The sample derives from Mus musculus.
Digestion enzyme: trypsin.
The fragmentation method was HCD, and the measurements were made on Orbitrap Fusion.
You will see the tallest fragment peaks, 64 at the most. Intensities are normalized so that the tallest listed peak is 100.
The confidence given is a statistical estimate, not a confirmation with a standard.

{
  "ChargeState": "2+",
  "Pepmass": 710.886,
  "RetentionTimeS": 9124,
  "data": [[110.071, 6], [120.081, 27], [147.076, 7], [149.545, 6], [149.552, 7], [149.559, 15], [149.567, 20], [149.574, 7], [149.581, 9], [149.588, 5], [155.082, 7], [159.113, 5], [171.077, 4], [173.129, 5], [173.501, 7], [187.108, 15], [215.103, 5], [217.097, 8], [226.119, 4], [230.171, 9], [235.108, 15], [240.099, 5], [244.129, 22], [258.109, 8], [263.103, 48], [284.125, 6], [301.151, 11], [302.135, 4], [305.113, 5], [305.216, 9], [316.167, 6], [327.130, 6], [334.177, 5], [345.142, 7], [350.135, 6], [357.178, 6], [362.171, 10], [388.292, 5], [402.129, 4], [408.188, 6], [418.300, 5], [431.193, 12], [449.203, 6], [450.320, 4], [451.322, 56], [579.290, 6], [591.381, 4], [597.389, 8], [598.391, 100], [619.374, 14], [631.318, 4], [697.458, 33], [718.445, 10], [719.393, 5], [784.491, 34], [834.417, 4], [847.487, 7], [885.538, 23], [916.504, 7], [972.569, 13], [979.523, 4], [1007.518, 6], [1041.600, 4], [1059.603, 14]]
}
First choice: FDVSSTSVFK(tmtpro)
Confidence: confident, 99%
Modified residues: a TMTpro tag on K10
Monoisotopic mass: 1419.7570 Da
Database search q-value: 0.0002
From protein: Protein Niban 2 (Niban2, Q8R1F1)
Position in protein: 421-430
Protein's organism: Mus musculus
Observed mass: 1419.757 Da
Identified fragments: 120.081 immonium F, 159.113 internal VS-CO, 187.108 internal VS, 215.103 internal DV, 235.108 a2, 263.103 b2, 284.125 internal DVS-H2O, 302.135 internal DVS, 305.216 cleaved tag, 334.177 a3, 362.171 b3, 431.193 b4-H2O, 449.203 b4, 451.322 y1, 598.391 y2, 697.458 y3, 784.491 y4, 885.538 y5, 972.569 y6, 1041.600 y7-H2O, 1059.603 y7